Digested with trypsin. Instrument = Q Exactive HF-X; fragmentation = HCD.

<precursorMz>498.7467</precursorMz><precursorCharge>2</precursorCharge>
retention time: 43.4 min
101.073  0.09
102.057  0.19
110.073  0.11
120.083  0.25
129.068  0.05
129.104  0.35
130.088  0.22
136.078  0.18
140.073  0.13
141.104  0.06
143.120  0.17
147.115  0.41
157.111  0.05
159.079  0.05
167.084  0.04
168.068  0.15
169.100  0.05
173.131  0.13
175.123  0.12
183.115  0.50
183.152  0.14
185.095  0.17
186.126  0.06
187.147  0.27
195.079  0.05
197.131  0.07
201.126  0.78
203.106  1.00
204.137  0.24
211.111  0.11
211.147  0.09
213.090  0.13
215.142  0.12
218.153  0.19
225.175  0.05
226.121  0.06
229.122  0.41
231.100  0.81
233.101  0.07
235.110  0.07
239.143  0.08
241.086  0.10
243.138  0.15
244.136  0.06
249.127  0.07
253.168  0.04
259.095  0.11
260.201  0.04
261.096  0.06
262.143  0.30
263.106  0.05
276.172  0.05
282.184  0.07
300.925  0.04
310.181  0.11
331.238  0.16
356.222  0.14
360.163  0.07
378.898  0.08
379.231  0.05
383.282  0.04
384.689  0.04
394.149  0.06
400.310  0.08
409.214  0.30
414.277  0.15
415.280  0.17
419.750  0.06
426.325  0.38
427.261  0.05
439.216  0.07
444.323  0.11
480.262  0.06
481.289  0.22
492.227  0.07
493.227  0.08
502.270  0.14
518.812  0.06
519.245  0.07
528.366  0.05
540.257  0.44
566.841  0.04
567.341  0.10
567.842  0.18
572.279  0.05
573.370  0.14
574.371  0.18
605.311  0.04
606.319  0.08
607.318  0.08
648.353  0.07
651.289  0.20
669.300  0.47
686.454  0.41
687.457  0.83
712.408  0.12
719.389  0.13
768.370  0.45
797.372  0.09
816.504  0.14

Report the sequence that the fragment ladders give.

The precursor, m/z 498.7467 with charge state 2+, has neutral mass 995.479 Da.

y ions: C-terminus first, starting mass water plus a proton (19.018):
y1 147.115: +128.097 = K
y2 262.143: +115.028 = D
y3 409.214: +147.071 = F
y4 540.257: +131.043 = M
y5 669.300: +129.043 = E
y6 768.370: +99.070 = V
Last y ion to whole peptide (MH+): 228.12 = tentatively D + L/I, or E + V, order unknown

Putting the steps together: {228.12}VEMFDK. This is not a full sequence.

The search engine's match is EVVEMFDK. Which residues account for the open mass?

EV weighs 228.111, for the gap of 228.12.
The whole peptide comes to 995.463 Da, against 995.479 measured.

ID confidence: high
Peak labels: [(102.057, "a1"), (120.083, "F immonium"), (129.104, "y1-H2O"), (130.088, "y1-NH3"), (147.115, "y1"), (201.126, "a2"), (211.111, "b2-H2O"), (229.122, "b2"), (262.143, "y2"), (310.181, "b3-H2O"), (360.163, "int. VEM"), (384.689, "y6(2+)"), (394.149, "int. MFD"), (409.214, "y3"), (540.257, "y4"), (651.289, "y5-H2O"), (669.300, "y5"), (768.370, "y6")]